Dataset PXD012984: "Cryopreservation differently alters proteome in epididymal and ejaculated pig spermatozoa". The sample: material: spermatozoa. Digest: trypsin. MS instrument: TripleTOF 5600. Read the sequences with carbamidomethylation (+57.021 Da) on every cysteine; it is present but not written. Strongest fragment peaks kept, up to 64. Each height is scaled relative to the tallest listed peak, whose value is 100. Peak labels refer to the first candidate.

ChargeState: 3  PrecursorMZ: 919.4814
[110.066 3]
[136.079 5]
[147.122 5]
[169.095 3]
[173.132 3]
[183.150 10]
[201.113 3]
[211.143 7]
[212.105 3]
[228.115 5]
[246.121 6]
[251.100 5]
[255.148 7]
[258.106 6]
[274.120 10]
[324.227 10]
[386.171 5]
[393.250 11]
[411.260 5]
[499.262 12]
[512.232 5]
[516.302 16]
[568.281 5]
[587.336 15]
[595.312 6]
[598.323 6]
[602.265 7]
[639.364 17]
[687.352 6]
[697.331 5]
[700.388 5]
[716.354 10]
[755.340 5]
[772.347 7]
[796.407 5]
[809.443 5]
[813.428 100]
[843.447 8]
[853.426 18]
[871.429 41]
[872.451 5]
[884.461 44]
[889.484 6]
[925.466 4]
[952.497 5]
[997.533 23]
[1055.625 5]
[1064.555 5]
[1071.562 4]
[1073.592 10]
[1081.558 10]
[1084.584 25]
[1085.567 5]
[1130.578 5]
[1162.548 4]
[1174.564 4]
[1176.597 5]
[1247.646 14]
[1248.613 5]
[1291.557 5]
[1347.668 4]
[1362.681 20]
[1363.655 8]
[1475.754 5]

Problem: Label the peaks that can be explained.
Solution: y4 = 516.30, y5 +A = 587.34, y7 +PE = 813.43, y8 +A = 884.46, y9 +L = 997.53, y10 +S = 1084.58, y11 +Y = 1247.65, y12 +D = 1362.68, y13 +I = 1475.75, b2 +SW = 274.12, b5 +AQE = 602.27, b8 +LGV = 871.43, b10 +PI = 1081.56, y2-NH3 = 255.15, y4-NH3 = 499.26, y7-NH3 = 796.41, b6-H2O = 697.33, b7-NH3 = 755.34, b8-H2O = 853.43, b10-NH3 = 1064.56, a2 = 246.12, PI-CO internal = 183.15, PI internal = 211.14, PIL internal = 324.23, PILS internal = 411.26

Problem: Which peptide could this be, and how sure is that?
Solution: SWAQELGVPILSIDYSLAPEAPFPR
Conf.: almost certain
Not ruled out: n/a